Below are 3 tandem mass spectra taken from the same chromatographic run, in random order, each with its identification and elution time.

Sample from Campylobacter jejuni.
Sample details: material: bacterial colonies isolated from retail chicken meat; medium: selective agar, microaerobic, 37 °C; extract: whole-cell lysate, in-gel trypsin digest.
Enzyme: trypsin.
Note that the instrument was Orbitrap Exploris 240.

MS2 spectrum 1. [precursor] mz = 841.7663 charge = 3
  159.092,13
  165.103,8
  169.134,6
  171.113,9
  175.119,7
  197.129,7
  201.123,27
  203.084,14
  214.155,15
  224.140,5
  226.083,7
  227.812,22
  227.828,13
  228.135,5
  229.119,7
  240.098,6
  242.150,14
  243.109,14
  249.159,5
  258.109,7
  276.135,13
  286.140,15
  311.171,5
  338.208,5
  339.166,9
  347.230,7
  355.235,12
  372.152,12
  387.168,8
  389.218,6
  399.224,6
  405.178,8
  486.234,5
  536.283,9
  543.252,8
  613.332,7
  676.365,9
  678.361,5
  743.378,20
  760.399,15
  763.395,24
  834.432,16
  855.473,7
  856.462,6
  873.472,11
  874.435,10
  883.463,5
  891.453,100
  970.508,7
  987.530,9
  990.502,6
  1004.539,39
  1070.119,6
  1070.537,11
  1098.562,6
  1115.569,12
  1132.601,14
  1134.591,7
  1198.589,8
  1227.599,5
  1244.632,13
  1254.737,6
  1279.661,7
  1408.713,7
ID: QLLSGNFINQEFQIGASSNQTVK (prob. 99%)
Peak assignments: 347.23 y3 | 676.37 y6 | 763.40 y7 | 834.43 y8 | 891.45 y9 | 1004.54 y10 | 1132.60 y11 | 1279.66 y12 | 1408.71 y13 | 242.15 b2 | 355.24 b3 | 613.33 b6 | 760.40 b7 | 987.53 b9 | 1244.63 b11 | 874.44 y9-NH3 | 224.14 b2-H2O | 338.21 b3-NH3 | 743.38 b7-NH3 | 855.47 b8-H2O | 856.46 b8-NH3 | 970.51 b9-NH3 | 1098.56 b10-NH3 | 1227.60 b11-NH3 | 214.16 a2 | 171.11 int(IG) | 201.12 int(LS) | 228.14 int(IN) | 240.10 int(QE-H2O) | 243.11 int(NQ) | 258.11 int(QE) | 276.14 int(FQ) | 372.15 int(NQE) | 387.17 int(QEF-H2O) | 389.22 int(FQI) | 405.18 int(QEF)
tR = 12.4 min

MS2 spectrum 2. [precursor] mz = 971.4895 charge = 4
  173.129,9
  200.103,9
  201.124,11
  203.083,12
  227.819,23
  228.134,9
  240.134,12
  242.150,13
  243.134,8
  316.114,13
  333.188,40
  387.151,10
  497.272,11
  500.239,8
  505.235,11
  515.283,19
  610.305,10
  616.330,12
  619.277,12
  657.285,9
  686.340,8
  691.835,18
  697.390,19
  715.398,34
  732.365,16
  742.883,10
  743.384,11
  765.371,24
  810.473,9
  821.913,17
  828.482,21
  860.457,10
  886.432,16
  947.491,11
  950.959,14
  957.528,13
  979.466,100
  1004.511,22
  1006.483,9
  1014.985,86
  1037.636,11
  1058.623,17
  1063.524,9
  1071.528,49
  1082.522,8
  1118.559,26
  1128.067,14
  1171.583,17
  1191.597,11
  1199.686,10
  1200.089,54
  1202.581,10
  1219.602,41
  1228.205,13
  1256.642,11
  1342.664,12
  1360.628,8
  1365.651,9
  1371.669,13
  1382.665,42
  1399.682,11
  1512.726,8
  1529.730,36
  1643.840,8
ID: DKATVTVIEDQGNLGSLLAGEEIFYTNGSKLNGDTGR (prob. 99%)
Peak assignments: 333.19 y3 | 505.24 y5 | 619.28 y6 | 732.37 y7 | 860.46 y8 | 947.49 y9 | 1004.51 y10 | 1118.56 y11 | 1219.60 y12 | 610.31 y12++ | 1382.67 y13 | 691.84 y13++ | 1529.73 y14 | 765.37 y14++ | 821.91 y15++ | 886.43 y16++ | 950.96 y17++ | 979.47 y18++ | 1014.99 y19++ | 1071.53 y20++ | 1128.07 y21++ | 1171.58 y22++ | 1200.09 y23++ | 1256.64 y24++ | 515.28 b5 | 616.33 b6 | 715.40 b7 | 828.48 b8 | 957.53 b9 | 1371.67 b13 | 686.34 b13++ | 742.88 b14++ | 1202.58 y12-NH3 | 1365.65 y13-NH3 | 497.27 b5-H2O | 697.39 b7-H2O | 810.47 b8-H2O | 173.13 int(TV-CO) | 201.12 int(TV) | 228.13 int(NL) | 242.15 int(LAG) | 243.13 int(IE) | 316.11 int(GEE) | 387.15 int(AGEE) | 743.38 b14++ iso1
tR = 12.8 min

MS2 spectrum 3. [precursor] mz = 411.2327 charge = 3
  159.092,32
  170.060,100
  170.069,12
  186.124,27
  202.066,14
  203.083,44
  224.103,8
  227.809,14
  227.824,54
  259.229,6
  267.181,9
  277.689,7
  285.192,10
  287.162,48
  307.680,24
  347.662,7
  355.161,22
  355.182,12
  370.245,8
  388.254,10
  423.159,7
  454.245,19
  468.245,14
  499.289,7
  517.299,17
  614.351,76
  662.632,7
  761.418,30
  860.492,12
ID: WGKVFPEQLK (prob. 99%)
Peak assignments: 388.25 y3 | 517.30 y4 | 614.35 y5 | 307.68 y5++ | 761.42 y6 | 860.49 y7 | 370.25 y3-H2O | 499.29 y4-H2O | 355.18 b3-NH3 | 454.25 b4-NH3 | 285.19 int(GKV) | 355.16 int(PEQ) | 468.25 int(PEQL) | 159.09 imm W
tR = 10.3 min